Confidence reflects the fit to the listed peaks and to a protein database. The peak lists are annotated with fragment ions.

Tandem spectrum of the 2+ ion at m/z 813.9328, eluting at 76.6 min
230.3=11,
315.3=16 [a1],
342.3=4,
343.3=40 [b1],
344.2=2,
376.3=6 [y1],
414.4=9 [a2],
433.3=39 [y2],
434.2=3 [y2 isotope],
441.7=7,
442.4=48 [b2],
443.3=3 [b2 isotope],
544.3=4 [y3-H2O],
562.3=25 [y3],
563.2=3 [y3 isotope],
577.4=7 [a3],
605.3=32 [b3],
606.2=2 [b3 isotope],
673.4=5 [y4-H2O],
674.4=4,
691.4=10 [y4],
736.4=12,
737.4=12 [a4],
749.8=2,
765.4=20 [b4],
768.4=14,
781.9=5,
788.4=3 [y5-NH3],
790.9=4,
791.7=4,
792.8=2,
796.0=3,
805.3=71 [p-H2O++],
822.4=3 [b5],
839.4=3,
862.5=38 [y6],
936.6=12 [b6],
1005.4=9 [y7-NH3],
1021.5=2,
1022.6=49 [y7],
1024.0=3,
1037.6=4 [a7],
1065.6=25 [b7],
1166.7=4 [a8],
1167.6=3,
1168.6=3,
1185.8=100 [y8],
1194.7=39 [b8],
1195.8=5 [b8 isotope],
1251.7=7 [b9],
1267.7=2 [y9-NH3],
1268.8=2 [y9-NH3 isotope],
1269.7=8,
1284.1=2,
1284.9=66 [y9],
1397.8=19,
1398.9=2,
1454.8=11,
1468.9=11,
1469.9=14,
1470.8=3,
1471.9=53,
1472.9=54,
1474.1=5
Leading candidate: (tmt)-LVYC(cam)GNEEGK(tmt)
ID confidence: secure
Formula: C65[13C]8H117N15[15N]2O22S; Theoretical neutral mass: 1625.8489 Da; Share of listed intensity explained: 73%; Protein: RNA helicase (PAPYR_12712, A0ABQ8U823); Location: 324-333; Taxon: Paratrimastix pyriformis; Order not shown by the fragments: none

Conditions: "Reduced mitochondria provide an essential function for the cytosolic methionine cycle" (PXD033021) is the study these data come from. organism=Paratrimastix pyriformis. Sample details: material: cells; tmt channels: differential centrifugation subcellular fractions (LOPIT). The sample was digested using trypsin. Fragmentation: CID; instrument: Orbitrap Fusion. Fragment tolerance: 0.5 m/z.